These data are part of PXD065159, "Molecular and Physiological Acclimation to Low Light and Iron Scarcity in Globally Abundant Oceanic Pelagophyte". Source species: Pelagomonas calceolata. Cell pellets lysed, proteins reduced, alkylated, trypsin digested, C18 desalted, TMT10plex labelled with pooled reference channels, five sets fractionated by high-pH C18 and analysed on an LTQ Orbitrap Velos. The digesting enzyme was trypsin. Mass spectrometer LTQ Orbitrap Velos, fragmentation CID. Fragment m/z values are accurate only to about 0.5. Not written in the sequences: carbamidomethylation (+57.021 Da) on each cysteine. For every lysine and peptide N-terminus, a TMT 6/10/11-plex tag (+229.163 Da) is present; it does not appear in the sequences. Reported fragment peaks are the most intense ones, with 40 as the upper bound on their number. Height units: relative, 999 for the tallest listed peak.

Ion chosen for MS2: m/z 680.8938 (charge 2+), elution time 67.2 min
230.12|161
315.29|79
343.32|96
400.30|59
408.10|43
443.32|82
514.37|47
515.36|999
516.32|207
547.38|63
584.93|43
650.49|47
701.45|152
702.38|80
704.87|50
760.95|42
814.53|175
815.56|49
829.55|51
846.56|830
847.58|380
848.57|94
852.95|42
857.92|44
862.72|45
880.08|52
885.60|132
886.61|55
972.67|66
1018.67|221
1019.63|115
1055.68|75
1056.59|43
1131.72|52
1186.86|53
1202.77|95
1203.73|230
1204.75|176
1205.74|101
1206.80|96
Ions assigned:
b3: 515.36
y7: 846.56
y7 13C: 847.58
y9: 1018.67
b3 13C: 516.32
b5: 814.53
b4: 701.45
b6: 885.60
y9 13C: 1019.63
b1: 343.32
b4 13C: 702.38
a1: 315.29
b8-H2O: 1055.68
b7: 972.67
y5: 547.38
b2: 400.30
b6 13C: 886.61
b9: 1186.86
y7-NH3: 829.55
b5 13C: 815.56
b8-H2O 13C: 1056.59
Best match: IGDWLASTIR
ID confidence: 99%
Theoretical neutral mass: 1359.7713 Da
Precursor mass error: +1.3 ppm
Explained intensity: 72%
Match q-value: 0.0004
Organism: Pelagomonas calceolata
Neutral mass: 1359.773 Da